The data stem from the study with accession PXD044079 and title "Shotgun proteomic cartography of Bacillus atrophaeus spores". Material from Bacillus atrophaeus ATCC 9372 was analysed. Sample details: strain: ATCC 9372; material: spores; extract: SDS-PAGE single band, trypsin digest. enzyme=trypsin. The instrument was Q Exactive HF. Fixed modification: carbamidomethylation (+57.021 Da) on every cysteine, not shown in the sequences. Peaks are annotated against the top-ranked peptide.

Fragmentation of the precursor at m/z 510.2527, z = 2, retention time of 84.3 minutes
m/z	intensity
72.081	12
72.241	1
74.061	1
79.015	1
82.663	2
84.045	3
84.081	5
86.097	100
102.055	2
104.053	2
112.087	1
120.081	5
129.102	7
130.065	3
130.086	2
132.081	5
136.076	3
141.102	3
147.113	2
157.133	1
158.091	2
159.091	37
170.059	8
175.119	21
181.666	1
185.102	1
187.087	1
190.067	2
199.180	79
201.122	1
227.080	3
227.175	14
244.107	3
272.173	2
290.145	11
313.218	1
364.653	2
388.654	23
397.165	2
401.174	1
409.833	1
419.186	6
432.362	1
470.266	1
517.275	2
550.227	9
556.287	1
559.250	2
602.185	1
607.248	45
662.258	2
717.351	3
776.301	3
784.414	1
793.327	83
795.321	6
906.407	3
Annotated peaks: 175.119 is y1+ | 290.145 is y2+ | 419.186 is y3+ | 550.227 is y4+ | 607.248 is y5+ | 793.327 is y6+ | 397.165 is y6++ | 906.407 is y7+ | 227.175 is b2+ | 158.091 is y1-NH3+ | 401.174 is y3-H2O+ | 776.301 is y6-NH3+ | 388.654 is y6-NH3++ | 199.180 is a2+ | 244.107 is internal WG | 84.045 is imm E-H2O | 86.097 is imm L/I | 102.055 is imm E | 104.053 is imm M | 112.087 is imm R-NH3 | 159.091 is imm W
Peptide call: LIWGMEDR (99%)
Modified residues: none
Calculated mass: 1018.4906 Da
Share of listed intensity explained: 82%
Bond coverage: 7 of 7
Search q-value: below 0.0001
Protein match: Hydrolase (BATR1942_01860, A0ABN3Z783)
Precursor neutral mass: 1018.491 Da
Residues the ladder does not order: none